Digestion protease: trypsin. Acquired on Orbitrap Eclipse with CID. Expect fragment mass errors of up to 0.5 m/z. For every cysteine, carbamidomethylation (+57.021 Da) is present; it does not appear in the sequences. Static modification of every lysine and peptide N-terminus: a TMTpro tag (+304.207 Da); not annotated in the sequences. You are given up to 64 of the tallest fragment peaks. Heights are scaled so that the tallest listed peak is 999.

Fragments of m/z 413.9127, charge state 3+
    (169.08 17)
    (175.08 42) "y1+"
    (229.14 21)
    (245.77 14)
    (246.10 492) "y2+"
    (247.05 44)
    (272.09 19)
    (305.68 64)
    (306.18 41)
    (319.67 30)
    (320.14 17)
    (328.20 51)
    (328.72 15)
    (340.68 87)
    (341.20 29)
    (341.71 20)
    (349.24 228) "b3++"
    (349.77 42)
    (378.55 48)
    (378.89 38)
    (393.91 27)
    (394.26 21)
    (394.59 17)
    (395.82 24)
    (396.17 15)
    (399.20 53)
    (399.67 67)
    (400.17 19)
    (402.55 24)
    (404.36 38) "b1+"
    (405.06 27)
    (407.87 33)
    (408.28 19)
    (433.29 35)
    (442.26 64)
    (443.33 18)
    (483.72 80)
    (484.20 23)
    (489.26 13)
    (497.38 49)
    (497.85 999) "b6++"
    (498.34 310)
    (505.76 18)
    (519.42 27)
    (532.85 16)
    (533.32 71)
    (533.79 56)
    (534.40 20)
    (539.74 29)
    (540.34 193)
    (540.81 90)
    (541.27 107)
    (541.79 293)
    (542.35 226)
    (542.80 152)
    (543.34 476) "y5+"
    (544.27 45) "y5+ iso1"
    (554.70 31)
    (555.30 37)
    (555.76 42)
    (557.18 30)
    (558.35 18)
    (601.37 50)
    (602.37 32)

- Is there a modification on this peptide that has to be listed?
  None.

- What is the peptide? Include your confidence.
  VHRPAEAR
Match probability: 99%